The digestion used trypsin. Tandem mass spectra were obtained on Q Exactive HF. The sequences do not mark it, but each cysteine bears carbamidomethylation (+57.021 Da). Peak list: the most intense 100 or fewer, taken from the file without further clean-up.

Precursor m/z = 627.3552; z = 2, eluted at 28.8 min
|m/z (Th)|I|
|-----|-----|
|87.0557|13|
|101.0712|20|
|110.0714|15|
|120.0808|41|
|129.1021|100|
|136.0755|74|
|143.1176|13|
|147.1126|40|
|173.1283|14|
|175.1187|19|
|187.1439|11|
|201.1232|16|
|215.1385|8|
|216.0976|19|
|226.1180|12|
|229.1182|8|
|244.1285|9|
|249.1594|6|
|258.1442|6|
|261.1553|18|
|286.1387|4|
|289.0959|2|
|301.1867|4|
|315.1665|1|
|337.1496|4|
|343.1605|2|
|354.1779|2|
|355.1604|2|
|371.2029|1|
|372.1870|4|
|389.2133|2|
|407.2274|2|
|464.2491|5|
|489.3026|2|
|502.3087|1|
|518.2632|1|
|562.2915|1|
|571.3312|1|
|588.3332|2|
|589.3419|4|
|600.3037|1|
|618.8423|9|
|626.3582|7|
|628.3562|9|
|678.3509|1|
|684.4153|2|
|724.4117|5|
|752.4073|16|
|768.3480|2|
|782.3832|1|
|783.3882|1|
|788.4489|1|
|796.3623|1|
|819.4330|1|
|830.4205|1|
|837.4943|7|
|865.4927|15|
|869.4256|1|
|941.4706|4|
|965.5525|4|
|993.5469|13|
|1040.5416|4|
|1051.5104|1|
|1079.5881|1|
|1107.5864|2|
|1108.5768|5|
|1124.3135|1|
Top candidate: RVVFSYLQNK - 99%
Modified residues: none
Molecular formula: C58H92N16O15
Mass error: +2.4 ppm
Backbone bonds with an ion: 6 of 9
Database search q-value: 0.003
Annotation:
147.11	y1
261.16	y2
389.21	y3
502.31	b4
589.34	b5
752.41	b6
865.49	b7
993.55	b8
1107.59	b9
129.10	y1-H2O
244.13	y2-NH3
371.20	y3-H2O
372.19	y3-NH3
1079.59	y9-H2O
571.33	b5-H2O
724.41	a6
837.49	a7
965.55	a8
618.84	parent-NH3++
87.06	N immonium
101.07	Q immonium
120.08	F immonium
136.08	Y immonium